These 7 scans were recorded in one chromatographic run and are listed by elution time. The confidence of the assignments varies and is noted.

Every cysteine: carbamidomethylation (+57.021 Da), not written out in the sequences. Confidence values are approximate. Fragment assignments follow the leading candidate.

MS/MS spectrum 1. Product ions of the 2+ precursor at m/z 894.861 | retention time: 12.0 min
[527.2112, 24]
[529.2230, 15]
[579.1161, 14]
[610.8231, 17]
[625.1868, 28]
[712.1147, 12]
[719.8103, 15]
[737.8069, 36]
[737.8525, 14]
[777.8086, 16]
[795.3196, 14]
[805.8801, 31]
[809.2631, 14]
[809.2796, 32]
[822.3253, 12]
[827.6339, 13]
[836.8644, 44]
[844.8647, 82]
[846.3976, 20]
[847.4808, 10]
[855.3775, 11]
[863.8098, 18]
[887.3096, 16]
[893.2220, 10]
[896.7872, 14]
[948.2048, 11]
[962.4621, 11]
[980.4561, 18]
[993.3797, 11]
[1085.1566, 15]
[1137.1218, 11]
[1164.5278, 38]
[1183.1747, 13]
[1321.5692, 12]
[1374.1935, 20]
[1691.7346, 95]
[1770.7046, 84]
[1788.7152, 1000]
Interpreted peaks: 527.2112 (b6-H3PO4), 625.1868 (b6), 809.2631 (b8), 980.4561 (y8), 1164.5278 (y10), 1788.7152 (parent)
ID: AEDGAT[+79.9663]PSPSNET[+79.9663]PKK [weak, 45%]; AEDGAT[+79.9663]PSPS[+79.9663]NETPKK [very weak, 15%]
The doubt is over which residue is modified.

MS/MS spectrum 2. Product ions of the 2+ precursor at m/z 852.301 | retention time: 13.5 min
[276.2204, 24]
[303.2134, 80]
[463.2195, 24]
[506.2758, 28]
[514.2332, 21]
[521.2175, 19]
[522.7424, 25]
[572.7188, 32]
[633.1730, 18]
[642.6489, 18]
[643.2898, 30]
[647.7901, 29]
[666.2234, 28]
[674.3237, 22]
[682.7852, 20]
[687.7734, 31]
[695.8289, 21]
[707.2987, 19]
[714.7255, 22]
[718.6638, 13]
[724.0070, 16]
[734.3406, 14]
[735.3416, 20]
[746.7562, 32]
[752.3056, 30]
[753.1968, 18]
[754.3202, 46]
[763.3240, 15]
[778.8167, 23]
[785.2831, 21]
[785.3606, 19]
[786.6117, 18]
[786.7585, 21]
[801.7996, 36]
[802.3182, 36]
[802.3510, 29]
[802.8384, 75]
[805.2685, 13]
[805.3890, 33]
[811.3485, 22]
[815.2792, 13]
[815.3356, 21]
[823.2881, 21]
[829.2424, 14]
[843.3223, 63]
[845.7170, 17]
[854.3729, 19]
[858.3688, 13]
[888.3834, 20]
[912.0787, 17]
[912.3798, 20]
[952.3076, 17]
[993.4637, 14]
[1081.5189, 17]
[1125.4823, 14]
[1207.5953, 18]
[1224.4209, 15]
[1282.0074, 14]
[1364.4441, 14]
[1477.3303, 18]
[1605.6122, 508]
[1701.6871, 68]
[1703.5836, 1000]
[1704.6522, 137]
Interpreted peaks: 303.2134 (y2), 463.2195 (b4), 746.7562 (y13-H3PO4 2+), 786.7585 (y13-H2O 2+), 815.2792 (y6), 1703.5836 (parent)
ID: LYADS[+79.9663]DSGDDS[+79.9663]DKR [moderate, 65%]; LYADSDS[+79.9663]GDDS[+79.9663]DKR [very weak, 15%]; LYADS[+79.9663]DS[+79.9663]GDDSDKR [very weak, 10%]
The doubt is over which residue is modified.

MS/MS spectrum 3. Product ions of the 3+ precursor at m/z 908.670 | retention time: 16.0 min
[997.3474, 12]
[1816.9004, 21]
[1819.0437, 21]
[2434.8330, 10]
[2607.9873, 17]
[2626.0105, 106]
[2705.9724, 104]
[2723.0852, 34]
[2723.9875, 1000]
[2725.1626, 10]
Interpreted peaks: 2434.8330 (b22), 2723.9875 (parent)
ID: EGEAAGGDHETES[+79.9663]TS[+79.9663]DKETDIDDR [very weak, 10%]; EGEAAGGDHETESTS[+79.9663]DKET[+79.9663]DIDDR [very weak, 10%]; EGEAAGGDHETES[+79.9663]TSDKET[+79.9663]DIDDR [very weak, 10%]; EGEAAGGDHET[+79.9663]ESTS[+79.9663]DKETDIDDR [very weak, 5%]
The doubt is over which residue is modified.

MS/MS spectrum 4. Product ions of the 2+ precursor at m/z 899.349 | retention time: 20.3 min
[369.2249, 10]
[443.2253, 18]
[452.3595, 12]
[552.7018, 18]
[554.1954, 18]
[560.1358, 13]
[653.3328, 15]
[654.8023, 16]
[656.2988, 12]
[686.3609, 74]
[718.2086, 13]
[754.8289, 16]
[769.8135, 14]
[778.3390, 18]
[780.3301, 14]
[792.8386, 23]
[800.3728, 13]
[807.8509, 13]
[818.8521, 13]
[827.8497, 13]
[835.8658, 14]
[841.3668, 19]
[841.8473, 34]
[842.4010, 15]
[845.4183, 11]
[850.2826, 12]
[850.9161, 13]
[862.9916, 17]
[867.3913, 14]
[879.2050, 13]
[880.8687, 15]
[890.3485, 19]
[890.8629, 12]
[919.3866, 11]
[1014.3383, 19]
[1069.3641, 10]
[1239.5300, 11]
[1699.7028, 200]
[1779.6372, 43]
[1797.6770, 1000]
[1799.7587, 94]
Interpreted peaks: 560.1358 (b5), 686.3609 (y6), 792.8386 (y14-H3PO4 2+), 867.3913 (y7), 890.3485 (parent-H2O 2+), 1014.3383 (b9-H3PO4), 1797.6770 (parent)
ID: DGYGS[+79.9663]PHHT[+79.9663]PPYGPR [weak, 60%]; DGY[+79.9663]GSPHHT[+79.9663]PPYGPR [very weak, 30%]
The doubt is over which residue is modified.

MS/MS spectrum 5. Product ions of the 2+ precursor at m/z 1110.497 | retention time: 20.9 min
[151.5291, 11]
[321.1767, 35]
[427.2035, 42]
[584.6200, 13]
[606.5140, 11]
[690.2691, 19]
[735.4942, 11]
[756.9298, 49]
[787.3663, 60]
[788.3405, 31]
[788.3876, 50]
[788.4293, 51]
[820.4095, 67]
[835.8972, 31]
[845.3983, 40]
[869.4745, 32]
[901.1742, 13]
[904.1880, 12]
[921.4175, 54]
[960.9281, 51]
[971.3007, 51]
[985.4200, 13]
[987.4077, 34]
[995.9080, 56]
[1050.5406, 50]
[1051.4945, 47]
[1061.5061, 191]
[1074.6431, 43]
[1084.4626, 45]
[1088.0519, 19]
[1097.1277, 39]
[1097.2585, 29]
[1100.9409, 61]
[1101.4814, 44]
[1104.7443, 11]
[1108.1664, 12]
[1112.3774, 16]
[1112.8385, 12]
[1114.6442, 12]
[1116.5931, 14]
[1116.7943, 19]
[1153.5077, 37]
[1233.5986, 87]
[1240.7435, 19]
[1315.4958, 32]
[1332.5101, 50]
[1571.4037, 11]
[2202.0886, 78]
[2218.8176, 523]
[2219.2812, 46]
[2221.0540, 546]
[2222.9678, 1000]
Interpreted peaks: 321.1767 (y3), 820.4095 (b7), 921.4175 (y17 2+), 985.4200 (b18-NH3 2+), 987.4077 (b8), 1061.5061 (parent-H3PO4 2+), 1084.4626 (b9), 1101.4814 (parent-H2O 2+), 1233.5986 (y12)
ID: YNTEGRVS[+79.9663]PSPSQESLSSSK [strong, 90%]
Formula: C88H143N26O39P
Calculated monoisotopic mass: 2218.9743 Da
Explained intensity: 15%
Bonds covered: 5 of 19

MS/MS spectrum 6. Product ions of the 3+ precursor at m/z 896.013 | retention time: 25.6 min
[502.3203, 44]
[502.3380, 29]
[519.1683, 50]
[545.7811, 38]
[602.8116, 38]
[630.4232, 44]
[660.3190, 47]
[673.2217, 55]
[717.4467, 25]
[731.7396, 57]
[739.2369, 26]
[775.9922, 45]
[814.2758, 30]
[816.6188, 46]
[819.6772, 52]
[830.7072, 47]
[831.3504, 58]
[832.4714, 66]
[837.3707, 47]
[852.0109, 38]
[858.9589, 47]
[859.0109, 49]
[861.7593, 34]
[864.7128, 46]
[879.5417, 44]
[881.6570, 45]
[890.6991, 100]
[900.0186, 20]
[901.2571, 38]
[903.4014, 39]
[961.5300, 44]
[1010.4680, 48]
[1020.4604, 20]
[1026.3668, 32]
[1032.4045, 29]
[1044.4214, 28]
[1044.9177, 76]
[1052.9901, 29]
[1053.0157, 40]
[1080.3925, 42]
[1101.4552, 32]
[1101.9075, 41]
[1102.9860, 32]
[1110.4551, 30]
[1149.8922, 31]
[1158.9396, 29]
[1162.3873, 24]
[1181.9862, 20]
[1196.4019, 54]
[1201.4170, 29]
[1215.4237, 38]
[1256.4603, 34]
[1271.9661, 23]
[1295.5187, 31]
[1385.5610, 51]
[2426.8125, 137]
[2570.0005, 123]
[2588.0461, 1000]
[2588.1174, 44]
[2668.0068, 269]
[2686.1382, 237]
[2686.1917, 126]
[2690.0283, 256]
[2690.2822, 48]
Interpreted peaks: 502.3203 (y4), 519.1683 (b9 2+), 545.7811 (y9 2+), 602.8116 (y10 2+), 630.4232 (y5), 660.3190 (y11 2+), 717.4467 (y6), 814.2758 (b14-H3PO4 2+), 832.4714 (y7), 903.4014 (y14 2+), 961.5300 (y8), 1044.4214 (y16 2+), 1101.9075 (y17 2+), 1158.9396 (y18 2+), 1181.9862 (y20-H3PO4 2+), 2426.8125 (b20)
ID: [-17.0265]-QNGSNDS[+79.9663]DRYS[+79.9663]DNEEDSKIELK [moderate, 65%]; [-17.0265]-QNGSNDS[+79.9663]DRY[+79.9663]SDNEEDSKIELK [very weak, 30%]
The doubt is over which residue is modified.

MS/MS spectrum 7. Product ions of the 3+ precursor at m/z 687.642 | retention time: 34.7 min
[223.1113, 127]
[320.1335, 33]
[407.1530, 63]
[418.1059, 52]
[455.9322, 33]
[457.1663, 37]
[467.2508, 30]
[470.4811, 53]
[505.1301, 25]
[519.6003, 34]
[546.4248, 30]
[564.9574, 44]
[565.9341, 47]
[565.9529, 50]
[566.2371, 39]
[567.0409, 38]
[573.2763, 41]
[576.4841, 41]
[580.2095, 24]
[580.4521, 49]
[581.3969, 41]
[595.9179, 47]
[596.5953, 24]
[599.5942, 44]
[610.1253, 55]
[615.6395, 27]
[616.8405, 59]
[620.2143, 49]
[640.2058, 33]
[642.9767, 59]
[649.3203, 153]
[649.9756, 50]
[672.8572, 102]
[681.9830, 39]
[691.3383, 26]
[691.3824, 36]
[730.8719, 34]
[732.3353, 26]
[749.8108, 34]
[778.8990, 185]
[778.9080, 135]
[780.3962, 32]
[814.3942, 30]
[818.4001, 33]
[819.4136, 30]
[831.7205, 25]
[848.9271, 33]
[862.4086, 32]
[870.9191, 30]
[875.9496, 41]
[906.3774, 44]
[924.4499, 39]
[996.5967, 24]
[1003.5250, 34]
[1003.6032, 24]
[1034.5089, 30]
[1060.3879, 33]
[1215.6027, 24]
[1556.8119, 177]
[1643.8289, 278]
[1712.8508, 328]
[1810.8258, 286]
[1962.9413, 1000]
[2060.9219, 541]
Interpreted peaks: 407.1530 (b4-H3PO4), 418.1059 (b3), 505.1301 (b4), 672.8572 (y11 2+), 778.8990 (y13 2+), 818.4001 (y6), 1556.8119 (y13), 1643.8289 (y14), 1712.8508 (y15-H2O), 2060.9219 (parent)
ID: S[+79.9663]YSSPDITQAIQEEEKR [weak, 50%]; SYSS[+79.9663]PDITQAIQEEEKR [very weak, 30%]; SYS[+79.9663]SPDITQAIQEEEKR [very weak, 10%]
The doubt is over which residue is modified.

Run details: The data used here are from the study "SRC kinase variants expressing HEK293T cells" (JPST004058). Biological source: Homo sapiens. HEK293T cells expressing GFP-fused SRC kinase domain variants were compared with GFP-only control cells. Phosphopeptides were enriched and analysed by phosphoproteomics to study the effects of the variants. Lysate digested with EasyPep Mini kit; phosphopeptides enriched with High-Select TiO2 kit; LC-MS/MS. Sample details: strain: HEK293T; material: cell lysate; extract: TiO2 phosphopeptide enrichment; genotype: GFP only (control). Proteins were proteolysed with trypsin.